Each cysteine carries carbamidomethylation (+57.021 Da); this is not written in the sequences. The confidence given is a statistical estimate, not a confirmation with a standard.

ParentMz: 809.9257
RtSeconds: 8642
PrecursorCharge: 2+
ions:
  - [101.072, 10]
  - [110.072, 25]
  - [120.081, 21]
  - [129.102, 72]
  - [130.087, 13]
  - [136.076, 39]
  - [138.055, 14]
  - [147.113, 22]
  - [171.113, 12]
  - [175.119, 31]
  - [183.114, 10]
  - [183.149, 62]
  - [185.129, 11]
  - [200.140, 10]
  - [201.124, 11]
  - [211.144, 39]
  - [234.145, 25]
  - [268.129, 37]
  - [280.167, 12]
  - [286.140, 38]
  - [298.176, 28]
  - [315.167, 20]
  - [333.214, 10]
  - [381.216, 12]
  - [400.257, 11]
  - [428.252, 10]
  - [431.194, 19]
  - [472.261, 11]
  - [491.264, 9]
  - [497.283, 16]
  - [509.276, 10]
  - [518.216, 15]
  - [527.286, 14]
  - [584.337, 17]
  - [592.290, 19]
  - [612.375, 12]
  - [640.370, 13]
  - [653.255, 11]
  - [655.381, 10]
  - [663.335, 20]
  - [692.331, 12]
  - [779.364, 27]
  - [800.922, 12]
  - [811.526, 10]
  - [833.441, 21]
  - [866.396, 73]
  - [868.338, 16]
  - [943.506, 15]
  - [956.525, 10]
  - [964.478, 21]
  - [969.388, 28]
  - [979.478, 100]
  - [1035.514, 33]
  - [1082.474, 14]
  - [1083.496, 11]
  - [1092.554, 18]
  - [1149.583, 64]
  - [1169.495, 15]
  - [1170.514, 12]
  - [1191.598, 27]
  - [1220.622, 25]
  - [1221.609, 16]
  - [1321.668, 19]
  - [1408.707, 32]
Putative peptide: PLSTAGILSSSSAASNR
ID confidence: confident, 99%
Molecular formula: C66H115N21O26 | Theoretical neutral mass: 1617.8322 Da | Explained intensity: 45% | Bond coverage: 10 of 16 | From protein: Cilia- and flagella-associated protein 45 (CFAP45, Q9UL16) | Position in protein: 2-18 | Order not shown by the fragments: P1-L2, S11-N16
Annotated peaks: 175.12 -> y1, 692.33 -> y7, 779.36 -> y8, 866.40 -> y9, 979.48 -> y10, 1092.55 -> y11, 1149.58 -> y12, 1220.62 -> y13, 1321.67 -> y14, 1408.71 -> y15, 211.14 -> b2, 298.18 -> b3, 527.29 -> b6, 640.37 -> b7, 280.17 -> b3-18, 381.22 -> b4-18, 509.28 -> b6-18, 183.15 -> a2, 612.38 -> a7, 800.92 -> precursor-18^2, 171.11 -> int(GI), 183.11 -> int(LS-18), 201.12 -> int(LS)

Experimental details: Organism of origin: Homo sapiens. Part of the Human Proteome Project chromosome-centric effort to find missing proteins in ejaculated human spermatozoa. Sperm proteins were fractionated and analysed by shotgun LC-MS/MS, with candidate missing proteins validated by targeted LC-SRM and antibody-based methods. The sample: material: ejaculated spermatozoa. Proteolytic enzyme: trypsin. Fragmentation mode: HCD.